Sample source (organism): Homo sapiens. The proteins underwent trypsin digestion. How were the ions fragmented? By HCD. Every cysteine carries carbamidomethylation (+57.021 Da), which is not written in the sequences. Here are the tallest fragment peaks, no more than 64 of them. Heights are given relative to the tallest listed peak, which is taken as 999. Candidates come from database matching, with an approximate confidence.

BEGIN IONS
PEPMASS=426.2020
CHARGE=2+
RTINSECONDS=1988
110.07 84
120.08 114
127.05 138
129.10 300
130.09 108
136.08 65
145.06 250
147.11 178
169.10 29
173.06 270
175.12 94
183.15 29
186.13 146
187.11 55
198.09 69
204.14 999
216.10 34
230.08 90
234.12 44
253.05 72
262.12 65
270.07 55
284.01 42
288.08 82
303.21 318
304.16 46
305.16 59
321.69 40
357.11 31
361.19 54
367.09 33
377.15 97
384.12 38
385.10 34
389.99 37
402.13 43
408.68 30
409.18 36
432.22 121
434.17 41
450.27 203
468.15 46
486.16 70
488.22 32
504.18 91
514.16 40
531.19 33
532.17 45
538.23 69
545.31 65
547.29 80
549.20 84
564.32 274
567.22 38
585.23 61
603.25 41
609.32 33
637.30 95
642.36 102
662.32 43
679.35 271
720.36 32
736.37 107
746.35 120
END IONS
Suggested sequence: DGDNFVGK (99%)
Mods: none; Formula: C36H54N10O14; Calculated mass: 850.3821 Da; Intensity explained: 69%; Protein: Tubby-related protein 2 (TULP2, O00295); Position in protein: 345-352; Precursor neutral mass: 850.389 Da
What each peak is:
120.08 imm. F
129.10 y1-H2O
130.09 y1-NH3
145.06 a2
147.11 y1
173.06 b2
186.13 y2-H2O
187.11 y2-NH3
204.14 y2
230.08 internal DN
234.12 internal NF-CO
262.12 internal NF
270.07 b3-H2O
288.08 b3
303.21 y3
361.19 internal NFV
377.15 internal DNF
384.12 b4-H2O
385.10 b4-NH3
402.13 b4
434.17 internal GDNF
450.27 y4
531.19 b5-H2O
532.17 b5-NH3
547.29 y5-NH3
549.20 b5
564.32 y5
662.32 y6-NH3
679.35 y6
736.37 y7